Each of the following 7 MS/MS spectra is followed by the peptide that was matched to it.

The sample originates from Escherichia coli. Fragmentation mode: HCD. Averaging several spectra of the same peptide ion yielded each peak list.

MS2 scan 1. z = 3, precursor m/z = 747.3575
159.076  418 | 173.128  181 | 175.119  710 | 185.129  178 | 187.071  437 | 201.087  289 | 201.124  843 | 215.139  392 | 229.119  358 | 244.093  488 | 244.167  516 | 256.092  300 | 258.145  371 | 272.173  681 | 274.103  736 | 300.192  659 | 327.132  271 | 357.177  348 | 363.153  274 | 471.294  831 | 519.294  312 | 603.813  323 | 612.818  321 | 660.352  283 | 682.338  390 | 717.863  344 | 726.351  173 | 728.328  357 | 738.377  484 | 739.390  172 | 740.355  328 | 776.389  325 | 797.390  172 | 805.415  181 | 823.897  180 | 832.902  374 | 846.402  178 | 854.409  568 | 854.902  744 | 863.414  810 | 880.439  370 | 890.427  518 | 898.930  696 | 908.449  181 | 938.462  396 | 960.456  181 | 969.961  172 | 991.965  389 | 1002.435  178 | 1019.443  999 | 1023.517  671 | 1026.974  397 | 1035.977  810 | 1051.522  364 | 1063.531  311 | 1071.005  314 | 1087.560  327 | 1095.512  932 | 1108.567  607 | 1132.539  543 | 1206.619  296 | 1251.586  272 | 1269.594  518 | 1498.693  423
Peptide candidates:
* VASGEAGGITQHIGAYHVETEN, probability 90%
Fragment annotation: y2-H2O (244.093), internal-SGE-H2O (256.092), b3 (258.145), internal-SGE (274.103), y3 (363.153), y6 (728.328), y14-H2O 2+ (797.390), y16-H2O 2+ (854.409), y16-NH3 2+ (854.902), y16 2+ (863.414), y17-NH3 2+ (890.427), y17 2+ (898.930), y19 2+ (991.965), y9-NH3 (1002.435), y9 (1019.443), y20-NH3 2+ (1026.974), y21 2+ (1071.005), y10 (1132.539), y11-H2O (1251.586), y11 (1269.594), y13 (1498.693)

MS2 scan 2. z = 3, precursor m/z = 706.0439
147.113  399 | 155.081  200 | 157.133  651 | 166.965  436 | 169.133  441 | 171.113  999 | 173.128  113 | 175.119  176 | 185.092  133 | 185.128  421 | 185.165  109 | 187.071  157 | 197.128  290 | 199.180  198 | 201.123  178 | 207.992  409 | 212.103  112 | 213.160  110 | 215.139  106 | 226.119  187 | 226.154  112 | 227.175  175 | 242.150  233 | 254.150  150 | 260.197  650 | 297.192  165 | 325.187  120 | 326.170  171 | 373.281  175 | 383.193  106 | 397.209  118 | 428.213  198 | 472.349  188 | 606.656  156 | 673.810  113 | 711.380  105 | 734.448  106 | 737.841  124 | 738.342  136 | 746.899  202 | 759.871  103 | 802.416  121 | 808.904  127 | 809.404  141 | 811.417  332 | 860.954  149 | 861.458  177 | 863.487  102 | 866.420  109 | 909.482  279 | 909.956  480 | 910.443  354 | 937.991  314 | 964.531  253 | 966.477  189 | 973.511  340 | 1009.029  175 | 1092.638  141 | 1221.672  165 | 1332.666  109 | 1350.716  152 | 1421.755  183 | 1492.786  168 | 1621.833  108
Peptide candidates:
* VAAGPVEAAEEKTEFDVILK, probability 99%
Fragment annotation: y1 (147.113), internal-GP (155.081), internal-PV-CO (169.133), b2 (171.113), internal-VI-CO (185.165), internal-PV (197.128), internal-IL-CO (199.180), internal-VI (213.160), internal-AGP (226.119), internal-IL (227.175), b3 (242.150), internal-GPV (254.150), y2 (260.197), internal-AGPV (325.187), internal-PVE (326.170), y3 (373.281), internal-GPVE (383.193), internal-PVEA (397.209), y4 (472.349), y12 2+ (711.380), y6 (734.448), y13 2+ (746.899), y14-H2O 2+ (802.416), y14 2+ (811.417), y15 2+ (860.954), y15 2+ iso1 (861.458), y7 (863.487), y16 2+ (909.482), y17 2+ (937.991), y8 (964.531), y18 2+ (973.511), y19 2+ (1009.029), y9 (1092.638), y10 (1221.672), y11 (1350.716), y12 (1421.755), y13 (1492.786), y14 (1621.833)

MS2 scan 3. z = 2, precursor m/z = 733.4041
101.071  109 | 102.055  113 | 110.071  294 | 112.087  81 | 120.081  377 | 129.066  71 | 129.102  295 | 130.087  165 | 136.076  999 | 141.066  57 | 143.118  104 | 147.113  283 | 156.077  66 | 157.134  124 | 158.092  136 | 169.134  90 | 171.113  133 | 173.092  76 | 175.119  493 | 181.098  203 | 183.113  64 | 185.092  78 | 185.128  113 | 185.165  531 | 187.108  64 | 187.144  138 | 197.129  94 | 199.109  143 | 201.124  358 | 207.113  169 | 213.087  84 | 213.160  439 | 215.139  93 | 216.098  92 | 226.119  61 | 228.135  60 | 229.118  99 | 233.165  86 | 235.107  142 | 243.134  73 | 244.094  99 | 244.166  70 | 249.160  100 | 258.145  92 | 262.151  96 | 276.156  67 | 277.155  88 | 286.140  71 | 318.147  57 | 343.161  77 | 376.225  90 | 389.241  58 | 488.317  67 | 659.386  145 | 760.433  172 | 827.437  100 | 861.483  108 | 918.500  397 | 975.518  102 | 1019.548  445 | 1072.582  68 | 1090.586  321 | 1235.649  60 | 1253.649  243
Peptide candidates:
* VLYATGTTGNLISR, probability 99%
Fragment annotation: imm(R-NH3) (112.087), imm(Y) (136.076), y1-NH3 (158.092), internal-AT (173.092), y1 (175.119), internal-IS-H2O (183.113), a2 (185.165), internal-IS (201.124), internal-YA-CO (207.113), b2 (213.160), internal-NL (228.135), internal-YA (235.107), internal-LY-CO (249.160), y2 (262.151), internal-LY (277.155), b3 (376.225), y4 (488.317), y6 (659.386), y7 (760.433), y8 (861.483), y9 (918.500), y10 (1019.548), y11-H2O (1072.582), y11 (1090.586), y12-H2O (1235.649), y12 (1253.649)

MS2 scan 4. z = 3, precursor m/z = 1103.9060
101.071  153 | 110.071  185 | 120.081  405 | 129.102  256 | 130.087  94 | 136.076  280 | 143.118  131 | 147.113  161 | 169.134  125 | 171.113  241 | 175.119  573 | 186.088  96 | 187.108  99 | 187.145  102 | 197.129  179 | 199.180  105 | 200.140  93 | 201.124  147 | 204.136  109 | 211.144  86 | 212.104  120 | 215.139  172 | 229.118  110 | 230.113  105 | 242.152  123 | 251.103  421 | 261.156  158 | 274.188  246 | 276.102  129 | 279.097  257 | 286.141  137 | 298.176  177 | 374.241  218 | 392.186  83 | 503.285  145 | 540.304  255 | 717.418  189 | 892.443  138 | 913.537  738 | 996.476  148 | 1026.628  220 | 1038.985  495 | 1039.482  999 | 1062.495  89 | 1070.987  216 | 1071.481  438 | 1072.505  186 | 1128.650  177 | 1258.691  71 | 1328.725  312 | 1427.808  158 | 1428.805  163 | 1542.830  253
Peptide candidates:
* VAFTGSTEVGQQIM[Oxidation]QYATQNIIPVTLELGGK, probability 90%
Fragment annotation: imm(Q) (101.071), imm(F) (120.081), y1-H2O (129.102), y1-NH3 (130.087), imm(Y) (136.076), a2 (143.118), y1 (147.113), b2 (171.113), y2-NH3 (187.108), y2 (204.136), y3 (261.156), internal-EVG (286.141), internal-PVT (298.176), y4 (374.241), y5 (503.285), internal-PVTLE (540.304), y7 (717.418), b9 (892.443), y9 (913.537), y10 (1026.628)

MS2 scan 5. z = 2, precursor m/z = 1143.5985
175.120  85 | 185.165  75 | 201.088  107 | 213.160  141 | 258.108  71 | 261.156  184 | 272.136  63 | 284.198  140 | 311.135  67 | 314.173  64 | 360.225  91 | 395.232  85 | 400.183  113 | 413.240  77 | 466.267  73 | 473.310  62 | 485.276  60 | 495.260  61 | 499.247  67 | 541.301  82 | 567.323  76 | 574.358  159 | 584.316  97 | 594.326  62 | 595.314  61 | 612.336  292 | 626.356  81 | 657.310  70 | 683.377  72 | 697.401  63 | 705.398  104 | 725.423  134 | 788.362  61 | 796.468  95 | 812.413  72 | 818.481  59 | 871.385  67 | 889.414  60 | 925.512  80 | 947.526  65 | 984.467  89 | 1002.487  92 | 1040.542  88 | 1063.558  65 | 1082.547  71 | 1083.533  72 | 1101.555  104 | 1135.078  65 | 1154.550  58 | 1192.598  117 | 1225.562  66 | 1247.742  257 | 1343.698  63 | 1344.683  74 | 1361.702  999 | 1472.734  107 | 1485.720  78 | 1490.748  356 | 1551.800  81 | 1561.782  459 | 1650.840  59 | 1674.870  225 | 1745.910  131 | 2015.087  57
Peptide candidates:
* VLAEQALAQ[Deamidated]PTTDELMTLVNK, probability 99%
Fragment annotation: a2 (185.165), internal-AE (201.088), b2 (213.160), internal-EQ (258.108), y2 (261.156), b3 (284.198), internal-LAE (314.173), y3 (360.225), b4-H2O (395.232), internal-AEQA (400.183), b4 (413.240), y4 (473.310), b5 (541.301), y5 (574.358), b6-H2O (594.326), b6-NH3 (595.314), b6 (612.336), internal-PTTDEL (657.310), y6 (705.398), b7 (725.423), y7 (818.481), b9 (925.512), y8 (947.526), p-NH3 2+ (1135.078), y12-H2O (1343.698), y12-NH3 (1344.683), y12 (1361.702), y13-H2O (1472.734), y13 (1490.748), y14 (1561.782), y15 (1674.870), y16 (1745.910)

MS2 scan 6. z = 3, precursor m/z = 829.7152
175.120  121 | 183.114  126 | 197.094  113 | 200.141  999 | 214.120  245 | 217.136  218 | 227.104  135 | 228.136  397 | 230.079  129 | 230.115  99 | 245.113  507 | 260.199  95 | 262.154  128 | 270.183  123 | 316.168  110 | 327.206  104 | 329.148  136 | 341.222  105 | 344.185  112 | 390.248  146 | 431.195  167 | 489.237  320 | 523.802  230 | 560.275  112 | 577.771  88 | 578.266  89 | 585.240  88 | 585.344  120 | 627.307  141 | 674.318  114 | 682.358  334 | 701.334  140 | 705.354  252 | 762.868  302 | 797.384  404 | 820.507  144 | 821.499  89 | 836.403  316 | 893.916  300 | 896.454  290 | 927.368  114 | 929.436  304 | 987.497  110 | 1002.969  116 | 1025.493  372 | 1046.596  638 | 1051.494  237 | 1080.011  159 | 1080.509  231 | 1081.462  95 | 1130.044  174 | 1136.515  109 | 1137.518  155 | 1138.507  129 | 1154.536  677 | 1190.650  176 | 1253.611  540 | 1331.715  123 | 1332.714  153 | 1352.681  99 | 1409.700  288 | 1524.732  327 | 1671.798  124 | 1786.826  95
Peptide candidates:
* VNDGPFADFN[Deamidated]GVVEEVDYEKSR, probability 99%
Fragment annotation: y1 (175.120), b2-NH3 (197.094), b2 (214.120), internal-ND (230.079), y2 (262.154), internal-PFA (316.168), b3 (329.148), y3 (390.248), internal-PFAD (431.195), y9 2+ (577.771), internal-PFADF (578.266), y10 2+ (627.307), y5 (682.358), b7 (701.334), y12 2+ (705.354), y13 2+ (762.868), y6 (797.384), y14 2+ (836.403), y15 2+ (893.916), y7 (896.454), y16 2+ (929.436), y17 2+ (1002.969), y8 (1025.493), y18 2+ (1051.494), y19 2+ (1080.011), y19 2+ iso1 (1080.509), y20 2+ (1137.518), y9 (1154.536), y10 (1253.611), y11 (1352.681), y12 (1409.700), y13 (1524.732), y14 (1671.798), y15 (1786.826)

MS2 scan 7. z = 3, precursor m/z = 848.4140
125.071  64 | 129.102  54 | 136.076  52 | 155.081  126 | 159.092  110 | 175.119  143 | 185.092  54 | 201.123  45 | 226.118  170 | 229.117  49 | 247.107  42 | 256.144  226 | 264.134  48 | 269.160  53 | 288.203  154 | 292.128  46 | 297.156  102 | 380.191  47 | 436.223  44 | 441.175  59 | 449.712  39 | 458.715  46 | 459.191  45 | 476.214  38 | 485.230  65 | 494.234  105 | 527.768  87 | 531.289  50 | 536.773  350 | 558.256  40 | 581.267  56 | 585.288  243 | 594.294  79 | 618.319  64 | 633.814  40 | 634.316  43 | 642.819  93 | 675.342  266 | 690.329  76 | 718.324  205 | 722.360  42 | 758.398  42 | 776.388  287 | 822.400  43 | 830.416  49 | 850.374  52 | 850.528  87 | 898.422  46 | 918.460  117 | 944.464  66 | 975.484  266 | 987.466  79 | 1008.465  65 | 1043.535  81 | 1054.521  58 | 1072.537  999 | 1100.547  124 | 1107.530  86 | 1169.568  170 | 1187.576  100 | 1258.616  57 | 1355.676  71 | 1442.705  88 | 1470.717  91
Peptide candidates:
* VETHN[Deamidated]HPTAISPWPGAATGSGGEIR, probability 99%
Fragment annotation: internal-PG (155.081), imm(W) (159.092), y1 (175.119), internal-SP (185.092), a2 (201.123), internal-PGA (226.118), b2 (229.117), y2 (288.203), internal-PGAA (297.156), y8-NH3 2+ (380.191), y12-H2O 2+ (527.768), y5 (531.289), y12 2+ (536.773), y6 (618.319), b12-H2O 2+ (634.316), y7 (675.342), y8 (776.388), y10 (918.460), y11 (975.484), y12-H2O (1054.521), y12 (1072.537), y22 2+ (1107.530), y13 (1258.616), y14 (1355.676), y15 (1442.705)